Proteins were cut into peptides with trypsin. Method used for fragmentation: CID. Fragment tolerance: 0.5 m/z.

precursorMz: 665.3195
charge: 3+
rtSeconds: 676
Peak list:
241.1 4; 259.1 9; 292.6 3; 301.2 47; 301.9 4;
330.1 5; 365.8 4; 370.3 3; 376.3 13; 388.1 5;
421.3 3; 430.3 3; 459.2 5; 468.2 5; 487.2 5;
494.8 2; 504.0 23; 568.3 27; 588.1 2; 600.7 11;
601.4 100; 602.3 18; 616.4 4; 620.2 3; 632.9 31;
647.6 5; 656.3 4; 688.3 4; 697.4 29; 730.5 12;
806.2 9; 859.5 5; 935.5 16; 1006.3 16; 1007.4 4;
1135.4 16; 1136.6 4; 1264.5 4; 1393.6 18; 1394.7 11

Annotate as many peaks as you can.
376.3 y1 +K[TMT6plex] | 601.4 y3 +PQ | 301.2 y3++ | 730.5 y4 +E | 365.8 y4++ | 859.5 y5 +E | 430.3 y5++ | 620.2 b3 +[TMT6plex]-QDM[Oxidation] | 806.2 b5 +GE | 935.5 b6 +E | 468.2 b6++ | 1006.3 b7 +A | 504.0 b7++ | 1135.4 b8 +E | 568.3 b8++ | 1264.5 b9 +E | 632.9 b9++ | 1393.6 b10 +E | 697.4 b10++ | 487.2 y2-NH3 | 459.2 b6-H2O++ | 330.1 a1 | 1007.4 b7 isotope | 1394.7 b10 isotope

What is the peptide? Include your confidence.
[TMT6plex]-QDM[Oxidation]GEEAEEEPQK[TMT6plex] - very high

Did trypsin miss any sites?
Zero missed sites.

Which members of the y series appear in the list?
y1, y3, y4 and y5.

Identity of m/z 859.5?
m/z: 859.5 | Ion: y5 | Description: the last 5 residues (EEPQK), charge 1+

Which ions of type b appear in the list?
b3, b5, b6, b7, b8, b9 and b10.